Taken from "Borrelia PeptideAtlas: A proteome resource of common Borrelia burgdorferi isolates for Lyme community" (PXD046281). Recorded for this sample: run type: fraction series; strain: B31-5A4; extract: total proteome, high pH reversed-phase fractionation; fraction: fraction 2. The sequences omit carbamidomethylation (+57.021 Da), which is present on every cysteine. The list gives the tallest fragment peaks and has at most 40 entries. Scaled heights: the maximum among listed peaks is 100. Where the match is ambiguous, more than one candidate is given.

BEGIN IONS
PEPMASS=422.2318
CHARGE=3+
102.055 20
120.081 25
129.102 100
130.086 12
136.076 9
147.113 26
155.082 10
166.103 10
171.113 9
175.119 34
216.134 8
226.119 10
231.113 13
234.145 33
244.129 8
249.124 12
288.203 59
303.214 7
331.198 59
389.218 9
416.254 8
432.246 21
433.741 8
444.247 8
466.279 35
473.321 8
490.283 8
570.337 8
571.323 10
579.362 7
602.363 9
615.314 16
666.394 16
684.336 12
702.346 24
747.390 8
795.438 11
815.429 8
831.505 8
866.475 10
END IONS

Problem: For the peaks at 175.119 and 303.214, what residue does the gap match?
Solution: The residue matching the gap of 128.095 is lysine (K), residue mass 128.095.

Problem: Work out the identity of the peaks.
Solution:
  175.119 y1
  303.214 y2
  466.279 y3
  579.362 y4
  666.394 y5
  795.438 y6
  866.475 y7
  433.741 y7 2+
  490.283 y8 2+
  389.218 y6-H2O 2+
  102.055 imm E
  136.076 imm Y

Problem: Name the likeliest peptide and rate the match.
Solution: (+42.01)-DKLAESIYKR
ID confidence: 90%